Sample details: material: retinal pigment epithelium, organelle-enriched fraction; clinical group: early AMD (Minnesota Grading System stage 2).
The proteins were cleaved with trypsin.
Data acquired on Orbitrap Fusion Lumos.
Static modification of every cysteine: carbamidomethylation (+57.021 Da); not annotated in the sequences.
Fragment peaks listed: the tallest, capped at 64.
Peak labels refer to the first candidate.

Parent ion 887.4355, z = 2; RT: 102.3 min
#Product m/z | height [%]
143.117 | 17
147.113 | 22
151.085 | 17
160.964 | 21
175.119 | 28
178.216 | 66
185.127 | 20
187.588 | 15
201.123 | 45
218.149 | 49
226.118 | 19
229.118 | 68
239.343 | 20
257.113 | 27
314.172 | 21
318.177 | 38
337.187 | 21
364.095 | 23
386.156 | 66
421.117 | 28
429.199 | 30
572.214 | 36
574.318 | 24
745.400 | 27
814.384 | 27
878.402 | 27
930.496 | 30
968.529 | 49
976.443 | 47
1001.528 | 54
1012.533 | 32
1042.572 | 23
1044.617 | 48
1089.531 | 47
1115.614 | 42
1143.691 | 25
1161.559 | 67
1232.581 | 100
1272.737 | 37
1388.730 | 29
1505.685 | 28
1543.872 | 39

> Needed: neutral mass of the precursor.
1772.856 Da = 2 × (m/z − 1.00728).

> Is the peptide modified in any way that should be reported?
None to report.

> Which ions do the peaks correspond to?
147.11 → y1 +K
218.15 → y2 +A
574.32 → y5 +LQD
930.50 → y8 +VQE
1001.53 → y9 +A
1161.56 → y10 +C
1232.58 → y11 +A
229.12 → b2 +VE
429.20 → b4 +EA
814.38 → y7-NH3
201.12 → a2
314.17 → int. EAL

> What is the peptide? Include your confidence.
VEEALACAVQELQDAK [99%]

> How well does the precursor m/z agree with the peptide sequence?
The error is -2.8 ppm, given a calculated m/z of 887.4380.